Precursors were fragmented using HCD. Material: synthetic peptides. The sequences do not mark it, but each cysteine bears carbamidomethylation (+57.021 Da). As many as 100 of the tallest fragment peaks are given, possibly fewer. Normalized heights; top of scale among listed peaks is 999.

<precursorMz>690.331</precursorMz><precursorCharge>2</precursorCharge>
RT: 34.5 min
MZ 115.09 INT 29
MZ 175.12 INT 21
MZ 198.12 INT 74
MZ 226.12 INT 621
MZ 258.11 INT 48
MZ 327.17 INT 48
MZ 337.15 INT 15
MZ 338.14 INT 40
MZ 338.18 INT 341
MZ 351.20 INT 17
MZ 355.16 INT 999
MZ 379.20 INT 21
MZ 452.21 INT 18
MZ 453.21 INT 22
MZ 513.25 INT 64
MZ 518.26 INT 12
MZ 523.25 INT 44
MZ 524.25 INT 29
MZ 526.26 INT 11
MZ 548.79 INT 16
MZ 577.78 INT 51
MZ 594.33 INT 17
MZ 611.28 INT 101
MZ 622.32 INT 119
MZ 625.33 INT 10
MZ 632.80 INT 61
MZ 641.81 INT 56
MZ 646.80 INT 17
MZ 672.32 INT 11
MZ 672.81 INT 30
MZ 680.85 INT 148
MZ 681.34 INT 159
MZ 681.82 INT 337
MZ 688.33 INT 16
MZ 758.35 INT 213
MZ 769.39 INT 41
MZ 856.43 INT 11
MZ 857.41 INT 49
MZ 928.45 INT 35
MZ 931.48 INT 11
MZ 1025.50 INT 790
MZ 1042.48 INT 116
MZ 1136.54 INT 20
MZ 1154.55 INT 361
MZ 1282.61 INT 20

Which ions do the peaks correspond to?
ion	m/z
b3+	355.16
y9+	1025.50
b2+	226.12
y10+	1154.55
y2+	338.18
precursor-NH3++	681.82
y6+	758.35
b6+	622.32
b10+	1042.48
y5+	611.28
a2+	198.12
y9++	513.25
y11-H2O++	632.80
y11++	641.81
y10++	577.78
y7+	857.41
a3+	327.17
int(QE)	258.11
b5+	523.25
b7+	769.39
b3-NH3+	338.14
y8+	928.45
y4+	524.25
y3+	453.21
y1+	175.12
y10-H2O+	1136.54
y11+	1282.61
b4+	452.21
a6+	594.33
b3-H2O+	337.15

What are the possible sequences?
1. PQEPAVFSADYR | near certain

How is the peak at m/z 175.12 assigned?
m/z 175.12, ion y1+, the last residue (R), charge 1+.

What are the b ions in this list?
b2, b3, b4, b5, b6, b7 and b10.